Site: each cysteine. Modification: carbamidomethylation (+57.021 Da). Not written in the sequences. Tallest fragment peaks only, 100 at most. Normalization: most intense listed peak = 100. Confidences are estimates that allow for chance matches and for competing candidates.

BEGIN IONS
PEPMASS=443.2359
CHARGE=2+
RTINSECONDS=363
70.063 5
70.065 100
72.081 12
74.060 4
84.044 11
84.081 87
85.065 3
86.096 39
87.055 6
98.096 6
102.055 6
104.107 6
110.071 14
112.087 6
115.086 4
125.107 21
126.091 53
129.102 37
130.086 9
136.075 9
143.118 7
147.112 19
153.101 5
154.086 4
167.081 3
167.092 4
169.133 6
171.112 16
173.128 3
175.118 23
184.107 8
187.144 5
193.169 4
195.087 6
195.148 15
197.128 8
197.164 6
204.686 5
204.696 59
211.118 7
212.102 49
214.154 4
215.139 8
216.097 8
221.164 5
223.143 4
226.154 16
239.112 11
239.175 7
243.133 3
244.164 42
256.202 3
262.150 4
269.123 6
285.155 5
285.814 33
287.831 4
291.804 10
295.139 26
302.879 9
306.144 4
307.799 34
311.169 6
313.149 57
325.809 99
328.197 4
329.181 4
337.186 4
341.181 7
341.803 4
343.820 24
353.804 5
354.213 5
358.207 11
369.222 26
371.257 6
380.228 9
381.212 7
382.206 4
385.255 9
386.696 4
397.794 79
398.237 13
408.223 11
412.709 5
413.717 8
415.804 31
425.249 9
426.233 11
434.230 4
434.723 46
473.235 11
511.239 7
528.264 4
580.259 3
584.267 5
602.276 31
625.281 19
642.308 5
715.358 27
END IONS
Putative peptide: (ac)-KLEDNPK (probable) or K(ac)LEDNPK (outside chance)
Modifications: acetylation on the N-terminus; Formula: C38H64N10O14; Monoisotopic mass: 884.4603 Da; Share of listed intensity explained: 37%; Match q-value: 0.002; Taxon: Mus musculus; Measured neutral mass: 884.457 Da; Order not fixed by the main ion series: none
Fragment annotation (top candidate):
70.065 → P immonium
84.044 → E-H2O immonium
84.081 → K-NH3 immonium
86.096 → L/I immonium
87.055 → N immonium
102.055 → E immonium
129.102 → y1-H2O
130.086 → y1-NH3
143.118 → a1
147.112 → y1
171.112 → b1
226.154 → y2-H2O
244.164 → y2
256.202 → a2
341.181 → y3-NH3
358.207 → y3
434.230 → precursor-H2O++
434.723 → precursor-NH3++
473.235 → y4
511.239 → b4-NH3
528.264 → b4
584.267 → y5-H2O
602.276 → y5
625.281 → b5-NH3
642.308 → b5
715.358 → y6

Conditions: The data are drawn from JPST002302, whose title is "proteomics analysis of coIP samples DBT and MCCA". The sample comes from Mus musculus. Sample conditions: genotype: wild type; treatment: anti-DBT antibody pull-down. Protein digestion was performed with trypsin. The instrument in this experiment was Q Exactive; ions were fragmented by HCD.